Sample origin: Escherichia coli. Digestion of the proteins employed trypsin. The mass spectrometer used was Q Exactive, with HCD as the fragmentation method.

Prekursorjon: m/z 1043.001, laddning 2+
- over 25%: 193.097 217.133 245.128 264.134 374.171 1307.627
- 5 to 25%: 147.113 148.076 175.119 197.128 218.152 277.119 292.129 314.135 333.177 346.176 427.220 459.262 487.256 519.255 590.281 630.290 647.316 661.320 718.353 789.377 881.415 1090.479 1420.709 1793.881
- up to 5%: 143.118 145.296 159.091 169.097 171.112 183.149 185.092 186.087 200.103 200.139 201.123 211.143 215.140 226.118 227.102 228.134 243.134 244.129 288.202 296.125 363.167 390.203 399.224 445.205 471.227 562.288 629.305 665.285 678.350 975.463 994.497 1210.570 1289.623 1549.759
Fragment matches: 147.113 y1 +K; 218.152 y2 +A; 333.177 y3 +D; 519.255 y4 +W; 647.316 y5 +Q; 718.353 y6 +A; 881.415 y7 +Y; 994.497 y8 +I; 1210.570 y10 +SE; 1307.627 y11 +P; 1420.709 y12 +I; 1549.759 y13 +E; 1793.881 y15 +PF; 292.129 b2 +[Carbamidomethyl]-YA; 665.285 b5 +PFE; 200.139 y2-H2O; 201.123 y2-NH3; 629.305 y5-H2O; 630.290 y5-NH3; 1289.623 y11-H2O; 193.097 a1; 264.134 a2; 169.097 internal-AP; 183.149 internal-IP-CO; 185.092 internal-PS; 200.103 internal-AQ; 211.143 internal-IP; 215.140 internal-EI-CO; 217.133 internal-PF-CO; 243.134 internal-EI; 245.128 internal-PF; 277.119 internal-FE; 296.125 internal-PSE-H2O; 314.135 internal-PSE; 363.167 internal-YAQ; 374.171 internal-PFE; 390.203 internal-FEI; 427.220 internal-EIPS; 445.205 internal-APFE; 487.256 internal-PFEI; 590.281 internal-PSEIY; 661.320 internal-PSEIYA; 159.091 immonium W
Assignment: [Carbamidomethyl]-YAPFEIPSEIYAQWDAK
Confidence: leaning
Measured neutral mass: 2083.987 Da